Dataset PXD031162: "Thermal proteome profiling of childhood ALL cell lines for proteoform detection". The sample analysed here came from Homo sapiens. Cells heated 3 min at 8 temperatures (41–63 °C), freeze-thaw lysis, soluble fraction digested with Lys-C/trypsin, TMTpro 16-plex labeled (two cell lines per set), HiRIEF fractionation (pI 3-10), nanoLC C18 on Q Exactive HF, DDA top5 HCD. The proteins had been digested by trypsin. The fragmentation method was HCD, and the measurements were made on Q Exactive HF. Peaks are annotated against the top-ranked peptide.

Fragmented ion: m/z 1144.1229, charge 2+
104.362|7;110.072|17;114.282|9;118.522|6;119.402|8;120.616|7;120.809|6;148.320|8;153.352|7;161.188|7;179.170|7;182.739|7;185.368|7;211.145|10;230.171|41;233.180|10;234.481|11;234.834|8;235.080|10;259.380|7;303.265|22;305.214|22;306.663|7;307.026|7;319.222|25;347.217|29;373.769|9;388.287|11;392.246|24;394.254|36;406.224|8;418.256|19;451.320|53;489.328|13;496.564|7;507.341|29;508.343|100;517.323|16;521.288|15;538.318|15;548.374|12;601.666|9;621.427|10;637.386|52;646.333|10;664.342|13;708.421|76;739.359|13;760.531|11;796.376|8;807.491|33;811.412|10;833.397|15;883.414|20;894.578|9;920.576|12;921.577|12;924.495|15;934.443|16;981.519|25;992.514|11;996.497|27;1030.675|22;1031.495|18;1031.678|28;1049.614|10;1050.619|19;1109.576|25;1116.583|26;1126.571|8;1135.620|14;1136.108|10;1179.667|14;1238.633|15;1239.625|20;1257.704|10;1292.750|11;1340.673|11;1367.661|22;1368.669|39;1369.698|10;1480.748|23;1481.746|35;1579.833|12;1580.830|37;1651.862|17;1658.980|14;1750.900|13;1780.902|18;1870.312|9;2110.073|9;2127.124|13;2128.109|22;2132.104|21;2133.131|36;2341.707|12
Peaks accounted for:
ion	m/z
tag ion	305.214
b1	392.246
y1	451.320
y2	508.343
b2	521.288
y3	637.386
y4	708.421
b3	739.359
b4	796.376
y5	807.491
b5	883.414
y6	920.576
y6 isotope	921.577
b6	996.497
y7	1049.614
b7	1109.576
p-NH3++	1135.620
b8	1238.633
b9	1367.661
b10	1480.748
b10 isotope	1481.746
b11	1579.833
ID: [+304.2071]-SEW[+31.9898]GSLLEELVAEGK[+304.2071]
Conf.: 90%
PTMs: a TMTpro tag on the N-terminus, dioxidation on W3 and a TMTpro tag on K15; Precursor mass error: +3.2 ppm; Bonds covered: 14 of 14; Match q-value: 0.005; From protein: ATP-dependent 6-phosphofructokinase, liver type (PFKL, P17858); Protein positions: 130-144; Organism: Homo sapiens; Neutral mass: 2286.231 Da